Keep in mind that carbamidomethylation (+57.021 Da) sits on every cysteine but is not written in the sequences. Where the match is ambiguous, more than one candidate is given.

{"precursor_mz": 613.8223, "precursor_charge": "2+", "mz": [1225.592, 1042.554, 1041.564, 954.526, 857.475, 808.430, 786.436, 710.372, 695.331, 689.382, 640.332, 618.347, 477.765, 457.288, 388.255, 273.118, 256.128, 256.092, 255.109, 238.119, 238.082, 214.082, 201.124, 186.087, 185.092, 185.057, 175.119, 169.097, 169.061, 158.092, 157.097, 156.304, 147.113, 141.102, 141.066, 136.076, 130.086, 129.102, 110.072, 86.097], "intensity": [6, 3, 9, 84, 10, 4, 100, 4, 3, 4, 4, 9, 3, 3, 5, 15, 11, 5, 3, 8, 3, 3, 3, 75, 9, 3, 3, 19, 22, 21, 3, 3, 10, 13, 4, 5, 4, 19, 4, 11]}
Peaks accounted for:
m/z 147.113: y1
m/z 388.255: y3
m/z 618.347: y5
m/z 689.382: y6
m/z 786.436: y7
m/z 857.475: y8
m/z 954.526: y9
m/z 477.765: y9++
m/z 1041.564: y10
m/z 186.087: b2
m/z 273.118: b3
m/z 129.102: y1-H2O
m/z 130.086: y1-NH3
m/z 169.061: b2-NH3
m/z 255.109: b3-H2O
m/z 256.092: b3-NH3
m/z 158.092: a2
m/z 141.102: internal PA-CO
m/z 157.097: internal SP-CO
m/z 169.097: internal PA
m/z 185.092: internal SP
m/z 238.119: internal ASP-H2O
m/z 256.128: internal ASP
m/z 640.332: internal PATEQL
m/z 86.097: Imm-L/I
Match: NASPAPATEQLK
Conf.: high
PTMs: none; Elemental formula: C52H87N15O19; Calculated mass: 1225.6303 Da; Error: -0.2 ppm; Matched intensity: 90%; Cleavages seen: 8 of 11; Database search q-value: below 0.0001; Protein: Eukaryotic translation initiation factor 3 subunit A (TIF32, A0A2J8DT56); Location: 1039-1050; Taxon: Verticillium dahliae; Stretches of unproven order: N1-A2, T8-E9, Q10-L11

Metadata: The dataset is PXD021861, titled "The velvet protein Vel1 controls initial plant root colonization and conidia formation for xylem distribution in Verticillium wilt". The sample is from Verticillium dahliae JR2. The sample: strain: JR2; material: mycelium; medium: potato dextrose medium; time: 72 h growth; extract: GFP-Trap affinity pull-down. Digestion of the proteins employed trypsin. Acquired on Q Exactive HF. Fragment peaks have been charge-reduced to 1+ wherever their charge could be determined.